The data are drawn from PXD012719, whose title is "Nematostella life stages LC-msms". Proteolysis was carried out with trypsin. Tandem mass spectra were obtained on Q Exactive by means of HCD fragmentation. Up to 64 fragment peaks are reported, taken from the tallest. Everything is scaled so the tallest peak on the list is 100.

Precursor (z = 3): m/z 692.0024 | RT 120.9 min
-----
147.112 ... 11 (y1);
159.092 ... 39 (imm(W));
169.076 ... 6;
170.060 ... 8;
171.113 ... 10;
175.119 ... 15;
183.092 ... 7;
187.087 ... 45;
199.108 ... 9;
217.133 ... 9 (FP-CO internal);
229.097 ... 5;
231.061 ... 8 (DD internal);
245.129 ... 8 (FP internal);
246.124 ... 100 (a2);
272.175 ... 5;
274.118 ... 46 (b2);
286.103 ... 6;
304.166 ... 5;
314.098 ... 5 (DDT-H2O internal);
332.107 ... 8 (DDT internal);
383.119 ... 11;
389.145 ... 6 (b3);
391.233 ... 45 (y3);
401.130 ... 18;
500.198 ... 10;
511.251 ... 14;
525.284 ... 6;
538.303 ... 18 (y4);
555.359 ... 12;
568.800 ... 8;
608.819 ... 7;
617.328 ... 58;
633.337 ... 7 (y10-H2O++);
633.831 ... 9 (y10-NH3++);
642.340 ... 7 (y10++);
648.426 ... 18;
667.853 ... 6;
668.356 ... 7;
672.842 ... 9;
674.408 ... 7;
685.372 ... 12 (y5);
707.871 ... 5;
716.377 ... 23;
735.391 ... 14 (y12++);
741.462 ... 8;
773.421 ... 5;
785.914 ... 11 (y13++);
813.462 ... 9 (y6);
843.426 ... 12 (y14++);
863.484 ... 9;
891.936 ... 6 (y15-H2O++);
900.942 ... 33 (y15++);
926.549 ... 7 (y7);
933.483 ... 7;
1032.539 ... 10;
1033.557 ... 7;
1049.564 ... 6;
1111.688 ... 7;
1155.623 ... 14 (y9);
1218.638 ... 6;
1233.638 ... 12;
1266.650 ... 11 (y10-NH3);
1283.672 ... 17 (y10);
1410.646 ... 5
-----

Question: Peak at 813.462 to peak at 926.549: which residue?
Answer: The gap comes to 113.087. The residue that fits is leucine or isoleucine (L/I), residue mass 113.084.

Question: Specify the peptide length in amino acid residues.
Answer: 17 residues in total.

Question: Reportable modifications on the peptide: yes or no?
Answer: Nope.

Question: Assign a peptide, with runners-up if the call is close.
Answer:
* SWDDTSVQNDLKFFPFK (confidence 0.99)

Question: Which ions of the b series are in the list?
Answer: b2 and b3.